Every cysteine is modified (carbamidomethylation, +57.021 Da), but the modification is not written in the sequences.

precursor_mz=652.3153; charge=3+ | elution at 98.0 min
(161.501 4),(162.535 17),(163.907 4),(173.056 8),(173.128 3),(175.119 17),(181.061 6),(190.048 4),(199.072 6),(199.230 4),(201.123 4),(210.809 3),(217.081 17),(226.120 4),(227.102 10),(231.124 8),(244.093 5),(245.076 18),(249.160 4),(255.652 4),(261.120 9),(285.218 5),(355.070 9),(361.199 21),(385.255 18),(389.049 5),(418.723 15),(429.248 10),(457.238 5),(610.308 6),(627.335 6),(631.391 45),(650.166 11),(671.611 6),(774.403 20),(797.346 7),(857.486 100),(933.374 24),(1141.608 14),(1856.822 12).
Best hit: DEYYDKHFPEFVPLR
Est. probability: 99%
Monoisotopic mass: 1953.9261 Da; Explained intensity: 59%; Bonds covered: 7 of 14; Precursor neutral mass: 1953.924 Da; Termini: one end was not made by the enzyme; Order taken from the database: D1-E2, Y4-K6, H7-F8, P9-E10, F11-V12, P13-L14
Matched peaks: 175.119: y1; 217.081: a2; 227.102: internal-PE; 245.076: b2; 385.255: y3; 429.248: y7(2+); 631.391: y5; 774.403: y12(2+); 857.486: y7; 933.374: b7-H2O; 1141.608: y9

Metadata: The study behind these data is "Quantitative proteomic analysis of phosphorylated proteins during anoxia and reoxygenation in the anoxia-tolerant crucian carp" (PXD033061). Sample origin: Carassius carassius. Brain tissue lysed, acetone-precipitated, reduced, alkylated and trypsin-digested; phosphopeptides enriched on TiO2; nano-LC C18 50 cm, 180 min gradient; Q Exactive data-dependent top-10 HCD, label-free quantitation. Digestion enzyme: trypsin. Instrument of acquisition: Q Exactive.